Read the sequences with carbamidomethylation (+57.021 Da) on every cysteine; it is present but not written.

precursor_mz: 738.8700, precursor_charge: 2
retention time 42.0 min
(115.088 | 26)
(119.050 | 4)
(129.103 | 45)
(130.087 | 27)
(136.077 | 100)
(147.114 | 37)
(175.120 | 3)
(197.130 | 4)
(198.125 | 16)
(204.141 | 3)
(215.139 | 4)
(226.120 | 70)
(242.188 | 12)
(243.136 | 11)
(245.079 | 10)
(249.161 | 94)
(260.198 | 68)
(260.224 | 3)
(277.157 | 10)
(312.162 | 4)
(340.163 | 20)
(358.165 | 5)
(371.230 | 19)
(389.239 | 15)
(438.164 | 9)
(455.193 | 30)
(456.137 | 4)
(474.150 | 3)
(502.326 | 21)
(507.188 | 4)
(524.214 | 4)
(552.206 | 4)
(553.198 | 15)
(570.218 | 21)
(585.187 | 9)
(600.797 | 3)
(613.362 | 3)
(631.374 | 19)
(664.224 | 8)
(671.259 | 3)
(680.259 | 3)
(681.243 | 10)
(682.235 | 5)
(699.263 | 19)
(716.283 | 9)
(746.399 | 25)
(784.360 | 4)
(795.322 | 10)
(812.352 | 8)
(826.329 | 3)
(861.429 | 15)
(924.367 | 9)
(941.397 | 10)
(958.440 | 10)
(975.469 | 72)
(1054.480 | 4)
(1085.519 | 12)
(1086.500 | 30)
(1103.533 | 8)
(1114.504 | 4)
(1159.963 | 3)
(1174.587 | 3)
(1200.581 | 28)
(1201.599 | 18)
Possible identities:
- YLPQNDDELELK (0.99)
Modified residues: none; Calculated monoisotopic mass: 1475.7144 Da; Bond coverage: 10 of 11; Protein match: SH3 domain-containing kinase-binding protein 1 (SH3KBP1, Q96B97); Taxon: Homo sapiens
Identified fragments: 136.077 [Y immonium]; 249.161 [a2+]; 975.469 [y8+]; 226.120 [int(PQ)]; 260.198 [y2+]; 129.103 [y1-H2O+]; 147.114 [y1+]; 455.193 [int(PQND)]; 1086.500 [y9-NH3+]; 1200.581 [y10+]; 130.087 [y1-NH3+]; 746.399 [y6+]; 570.218 [int(PQNDD)]; 502.326 [y4+]; 340.163 [int(PQN)]; 371.230 [y3-H2O+]; 631.374 [y5+]; 699.263 [int(PQNDDE)]; 198.125 [int(PQ-CO)]; 861.429 [y7+]; 389.239 [y3+]; 1085.519 [y9-H2O+]; 242.188 [y2-H2O+]; 243.136 [int(EL)]; 245.079 [int(DE)]; 958.440 [y8-NH3+]; 277.157 [b2+]; 1103.533 [y9+]; 358.165 [int(DEL)]; 215.139 [int(EL-CO)]; 613.362 [y5-H2O+]; 474.150 [int(NDDE)]; 600.797 [y10++]

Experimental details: Organism of origin: Homo sapiens. For these spectra the fragmentation method was HCD.